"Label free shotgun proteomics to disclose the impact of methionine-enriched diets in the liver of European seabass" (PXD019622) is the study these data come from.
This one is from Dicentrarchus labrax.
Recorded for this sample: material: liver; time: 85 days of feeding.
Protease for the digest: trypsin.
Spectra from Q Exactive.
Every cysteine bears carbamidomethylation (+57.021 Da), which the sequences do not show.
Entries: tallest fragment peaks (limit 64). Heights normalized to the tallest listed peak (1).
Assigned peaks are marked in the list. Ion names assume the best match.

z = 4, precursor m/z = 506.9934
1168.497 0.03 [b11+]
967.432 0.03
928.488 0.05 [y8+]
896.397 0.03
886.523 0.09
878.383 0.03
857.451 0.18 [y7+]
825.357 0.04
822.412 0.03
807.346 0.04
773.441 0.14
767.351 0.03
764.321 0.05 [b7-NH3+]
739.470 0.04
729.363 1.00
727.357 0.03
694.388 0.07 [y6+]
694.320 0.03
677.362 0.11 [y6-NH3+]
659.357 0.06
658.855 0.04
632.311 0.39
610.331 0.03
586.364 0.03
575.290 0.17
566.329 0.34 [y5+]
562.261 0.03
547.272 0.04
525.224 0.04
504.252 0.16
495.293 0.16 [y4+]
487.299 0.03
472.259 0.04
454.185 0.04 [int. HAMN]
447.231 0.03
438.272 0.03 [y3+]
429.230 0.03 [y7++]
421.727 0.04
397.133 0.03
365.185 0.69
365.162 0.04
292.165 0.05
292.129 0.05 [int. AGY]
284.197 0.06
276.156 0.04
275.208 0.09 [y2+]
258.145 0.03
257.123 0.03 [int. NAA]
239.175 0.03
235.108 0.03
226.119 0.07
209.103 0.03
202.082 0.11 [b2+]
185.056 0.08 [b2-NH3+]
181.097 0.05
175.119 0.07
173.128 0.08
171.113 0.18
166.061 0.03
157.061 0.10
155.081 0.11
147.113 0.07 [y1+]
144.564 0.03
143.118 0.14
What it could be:
#1 SNEEIHAMNAAYQAGYKK [99%]
Modified residues: none
Theoretical neutral mass: 2023.9422 Da
Mass error: +1.1 ppm
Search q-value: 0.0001
Source protein: Annexin (anxa6, A0A8C4HR28)
Species: Dicentrarchus labrax
Precursor neutral mass: 2023.944 Da
Residues the ladder does not order: S1-N2, E3-A10